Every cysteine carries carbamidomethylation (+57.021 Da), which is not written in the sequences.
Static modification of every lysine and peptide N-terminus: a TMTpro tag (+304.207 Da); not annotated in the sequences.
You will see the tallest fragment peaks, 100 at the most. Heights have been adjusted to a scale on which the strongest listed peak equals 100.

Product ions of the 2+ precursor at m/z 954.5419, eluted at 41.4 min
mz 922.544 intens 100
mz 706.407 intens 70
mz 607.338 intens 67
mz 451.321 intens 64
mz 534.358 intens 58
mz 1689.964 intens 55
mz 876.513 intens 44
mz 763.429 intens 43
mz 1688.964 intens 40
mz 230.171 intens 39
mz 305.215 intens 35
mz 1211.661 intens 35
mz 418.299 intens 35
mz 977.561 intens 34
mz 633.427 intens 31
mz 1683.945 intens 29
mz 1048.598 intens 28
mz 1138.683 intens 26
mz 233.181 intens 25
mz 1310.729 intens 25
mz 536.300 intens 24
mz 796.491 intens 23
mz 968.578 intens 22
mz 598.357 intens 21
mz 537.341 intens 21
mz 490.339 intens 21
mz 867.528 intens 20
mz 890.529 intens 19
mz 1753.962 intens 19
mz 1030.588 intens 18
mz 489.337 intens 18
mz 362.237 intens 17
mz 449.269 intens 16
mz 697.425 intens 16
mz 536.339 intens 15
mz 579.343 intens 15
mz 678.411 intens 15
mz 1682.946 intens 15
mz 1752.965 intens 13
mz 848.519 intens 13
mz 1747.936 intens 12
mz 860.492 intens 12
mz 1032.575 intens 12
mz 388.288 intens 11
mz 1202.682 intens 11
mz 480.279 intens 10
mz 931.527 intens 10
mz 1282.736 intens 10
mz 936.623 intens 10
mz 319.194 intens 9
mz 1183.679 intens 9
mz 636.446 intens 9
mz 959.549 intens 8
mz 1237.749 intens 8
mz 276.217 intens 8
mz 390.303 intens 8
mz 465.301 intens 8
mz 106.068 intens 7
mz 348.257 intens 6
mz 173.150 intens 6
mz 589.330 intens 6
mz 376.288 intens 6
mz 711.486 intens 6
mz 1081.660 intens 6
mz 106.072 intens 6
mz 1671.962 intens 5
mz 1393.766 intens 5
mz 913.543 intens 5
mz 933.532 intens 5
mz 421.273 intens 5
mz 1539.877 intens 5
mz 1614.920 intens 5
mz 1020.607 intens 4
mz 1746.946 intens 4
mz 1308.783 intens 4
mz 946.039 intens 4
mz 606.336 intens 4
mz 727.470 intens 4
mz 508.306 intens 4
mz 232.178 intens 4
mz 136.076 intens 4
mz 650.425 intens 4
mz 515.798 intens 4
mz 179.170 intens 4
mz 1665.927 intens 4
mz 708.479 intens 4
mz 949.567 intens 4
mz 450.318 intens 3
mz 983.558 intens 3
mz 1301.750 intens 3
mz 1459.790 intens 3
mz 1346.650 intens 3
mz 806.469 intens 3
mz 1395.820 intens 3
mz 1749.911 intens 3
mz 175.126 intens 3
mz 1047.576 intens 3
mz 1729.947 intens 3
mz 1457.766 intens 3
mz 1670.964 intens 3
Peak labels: {"precursor-CH4SO 2+": 922.544, "b5": 706.407, "b4": 607.338, "y1": 451.321, "y2-CH4SO": 534.358, "b7": 876.513, "b6": 763.429, "whole tag": 305.215, "b10": 1211.661, "b8": 977.561, "y3-CH4SO": 633.427, "b9": 1048.598, "y8-CH4SO": 1138.683, "b11": 1310.729, "b3": 536.300, "y4-CH4SO": 796.491, "y6-CH4SO": 968.578, "y2": 598.357, "y5-CH4SO": 867.528, "b9-H2O": 1030.588, "b1": 362.237, "b2": 449.269, "y3": 697.425, "a4": 579.343, "a5": 678.411, "a7": 848.519, "y4": 860.492, "y6": 1032.575, "y8": 1202.682, "y5": 931.527, "a11": 1282.736, "b8-H2O": 959.549, "y9-CH4SO": 1237.749, "b4-H2O": 589.330, "y7-CH4SO": 1081.660, "b12-CH4SO": 1393.766, "a2": 421.273, "a9": 1020.607, "y10-CH4SO": 1308.783, "precursor-NH3 2+": 946.039, "a3": 508.306, "immonium Y": 136.076, "a8": 949.567, "y9": 1301.750, "y11-CH4SO": 1395.820, "b12": 1457.766}
Peptide: GSSAVGLTAYVM(ox)K
Confidence in the match: near certain, 99%
Competing matches: none
Modifications: oxidation on M12
Chemical formula: C72[13C]14H144N16[15N]4O25S
Calculated mass: 1907.0683 Da
Explained intensity: 63%
Backbone bonds with an ion: 12 of 12
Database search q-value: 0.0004
Protein: DNA replication licensing factor MCM4 (MCM4, P33991)
Precursor neutral mass: 1907.069 Da

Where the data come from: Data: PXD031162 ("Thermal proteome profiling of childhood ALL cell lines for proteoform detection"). Sample organism: Homo sapiens. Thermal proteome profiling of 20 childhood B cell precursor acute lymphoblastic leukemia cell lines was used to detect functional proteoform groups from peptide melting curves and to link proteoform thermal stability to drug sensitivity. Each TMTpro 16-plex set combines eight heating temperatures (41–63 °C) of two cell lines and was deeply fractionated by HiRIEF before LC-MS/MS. Experimental condition: material: cells; health: childhood B cell precursor acute lymphoblastic leukemia; extract: soluble protein after heat treatment; fraction: 56. The digest was prepared with trypsin. How were the spectra acquired? On Q Exactive HF, using HCD.